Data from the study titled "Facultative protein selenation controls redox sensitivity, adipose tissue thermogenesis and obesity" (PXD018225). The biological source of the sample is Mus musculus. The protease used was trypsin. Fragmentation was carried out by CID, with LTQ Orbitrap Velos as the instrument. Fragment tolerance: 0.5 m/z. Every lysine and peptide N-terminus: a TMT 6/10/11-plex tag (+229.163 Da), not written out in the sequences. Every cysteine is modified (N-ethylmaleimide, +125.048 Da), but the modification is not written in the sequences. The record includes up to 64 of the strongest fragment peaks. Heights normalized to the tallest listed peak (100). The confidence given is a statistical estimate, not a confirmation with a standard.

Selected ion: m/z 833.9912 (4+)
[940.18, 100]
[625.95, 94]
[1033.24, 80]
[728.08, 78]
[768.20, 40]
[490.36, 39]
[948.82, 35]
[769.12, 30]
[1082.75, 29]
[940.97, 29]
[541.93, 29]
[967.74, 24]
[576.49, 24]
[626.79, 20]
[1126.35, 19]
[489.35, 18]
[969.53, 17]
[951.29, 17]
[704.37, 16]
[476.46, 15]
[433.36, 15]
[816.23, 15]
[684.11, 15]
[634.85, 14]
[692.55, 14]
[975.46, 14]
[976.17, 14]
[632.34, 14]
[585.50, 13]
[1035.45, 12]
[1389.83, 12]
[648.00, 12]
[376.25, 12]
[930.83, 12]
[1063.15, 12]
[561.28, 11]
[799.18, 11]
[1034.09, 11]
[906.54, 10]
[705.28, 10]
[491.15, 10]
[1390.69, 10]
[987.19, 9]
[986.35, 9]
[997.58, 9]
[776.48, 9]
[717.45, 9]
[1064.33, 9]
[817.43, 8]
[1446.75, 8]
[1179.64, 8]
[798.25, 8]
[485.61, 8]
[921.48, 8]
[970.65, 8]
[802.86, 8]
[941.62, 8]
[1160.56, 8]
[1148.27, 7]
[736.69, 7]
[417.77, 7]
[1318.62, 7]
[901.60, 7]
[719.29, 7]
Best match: LPDLTTVISVDAPLPGTLLLDDIVAAGGK 90%
Monoisotopic mass: 3331.9260 Da; Error: +2.9 ppm; Bonds covered: 10 of 28; Stretches of unproven order: L1-D3, L4-V7, S9-V10, D11-A12, P13-V24
Ion assignments: 376.25 y1, 433.36 y2, 490.36 y3, 561.28 y4, 632.34 y5, 728.08 b12^2+, 940.18 y17^2+, 969.53 b7, 970.65 b7 M+1, 1033.24 y19^2+, 1082.75 b8 or y20^2+, 1126.35 y21^2+, 1389.83 y26^2+